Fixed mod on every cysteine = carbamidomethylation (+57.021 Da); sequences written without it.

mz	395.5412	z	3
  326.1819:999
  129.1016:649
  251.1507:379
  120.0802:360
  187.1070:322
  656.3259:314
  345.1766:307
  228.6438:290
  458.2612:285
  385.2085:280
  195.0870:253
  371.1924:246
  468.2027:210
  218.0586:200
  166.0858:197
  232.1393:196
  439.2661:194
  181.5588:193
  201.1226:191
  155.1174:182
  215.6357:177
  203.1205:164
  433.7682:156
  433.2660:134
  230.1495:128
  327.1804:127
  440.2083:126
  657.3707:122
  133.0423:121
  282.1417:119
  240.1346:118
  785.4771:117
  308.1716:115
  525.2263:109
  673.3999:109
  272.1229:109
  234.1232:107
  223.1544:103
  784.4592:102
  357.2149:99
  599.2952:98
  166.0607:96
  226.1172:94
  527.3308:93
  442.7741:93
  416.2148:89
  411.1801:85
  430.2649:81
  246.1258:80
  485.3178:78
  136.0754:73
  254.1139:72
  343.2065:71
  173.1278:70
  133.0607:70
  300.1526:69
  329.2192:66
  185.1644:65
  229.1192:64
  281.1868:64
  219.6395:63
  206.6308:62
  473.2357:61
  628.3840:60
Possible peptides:
1) TKDLAGCIHGL (confidence 0.99)
Elemental formula: C50H85N15O16S; Calculated monoisotopic mass: 1183.6019 Da; Mass error: -0.1 ppm; Bond coverage: 6 of 10; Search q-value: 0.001; Taxon: Homo sapiens; Observed mass: 1183.602 Da; Peptide ends: one end was not made by the enzyme
Marked peaks: 133.0423 = imm(C(cam)); 230.1495 = b2; 300.1526 = y5++; 308.1716 = y3-H2O; 326.1819 = y3; 345.1766 = b3; 357.2149 = internal-KDL; 411.1801 = internal-CIH; 430.2649 = a4; 439.2661 = y4; 458.2612 = b4; 468.2027 = internal-GCIH; 599.2952 = y5

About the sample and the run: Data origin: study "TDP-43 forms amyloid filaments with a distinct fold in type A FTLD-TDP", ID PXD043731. Material from Homo sapiens was analysed. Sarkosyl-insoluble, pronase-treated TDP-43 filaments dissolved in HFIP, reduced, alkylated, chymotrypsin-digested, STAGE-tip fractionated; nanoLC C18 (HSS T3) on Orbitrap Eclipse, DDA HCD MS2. Digestion: chymotrypsin. Fragmentation was carried out by HCD, with Orbitrap Eclipse as the instrument.